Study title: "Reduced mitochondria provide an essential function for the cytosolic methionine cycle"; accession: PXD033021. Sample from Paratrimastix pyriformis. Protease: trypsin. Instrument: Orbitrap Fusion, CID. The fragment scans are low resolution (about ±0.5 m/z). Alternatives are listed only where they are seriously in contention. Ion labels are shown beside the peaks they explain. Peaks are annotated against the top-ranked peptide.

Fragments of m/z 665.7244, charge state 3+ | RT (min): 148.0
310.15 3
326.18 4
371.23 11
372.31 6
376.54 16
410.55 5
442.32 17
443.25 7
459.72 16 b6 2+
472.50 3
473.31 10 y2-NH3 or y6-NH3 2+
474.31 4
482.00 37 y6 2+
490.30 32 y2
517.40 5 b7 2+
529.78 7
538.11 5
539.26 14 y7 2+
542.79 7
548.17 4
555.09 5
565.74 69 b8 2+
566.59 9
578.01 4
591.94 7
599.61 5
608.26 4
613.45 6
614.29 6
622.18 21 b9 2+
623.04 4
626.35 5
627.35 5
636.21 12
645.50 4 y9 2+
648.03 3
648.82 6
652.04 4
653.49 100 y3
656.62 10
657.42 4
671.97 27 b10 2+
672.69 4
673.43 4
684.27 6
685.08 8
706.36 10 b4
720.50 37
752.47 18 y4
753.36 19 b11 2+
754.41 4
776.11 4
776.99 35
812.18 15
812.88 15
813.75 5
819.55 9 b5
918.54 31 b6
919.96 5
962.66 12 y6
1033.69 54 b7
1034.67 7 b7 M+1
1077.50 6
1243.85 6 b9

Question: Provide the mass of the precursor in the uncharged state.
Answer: That works out to 1994.151 Da: (m/z − 1.00728) × 3.

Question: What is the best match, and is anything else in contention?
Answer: {"(tmt)-AYLELVDPLVYNK(tmt)": "99%"}

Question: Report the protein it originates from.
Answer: Phosphoglucomutase (PAPYR_2084, A0ABQ8UQT0), residues 79 to 91.

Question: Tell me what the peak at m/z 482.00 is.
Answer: The ion at m/z 482.00 is y6 2+, corresponding to the last 6 residues (PLVYNK), charge 2+.

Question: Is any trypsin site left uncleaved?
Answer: No.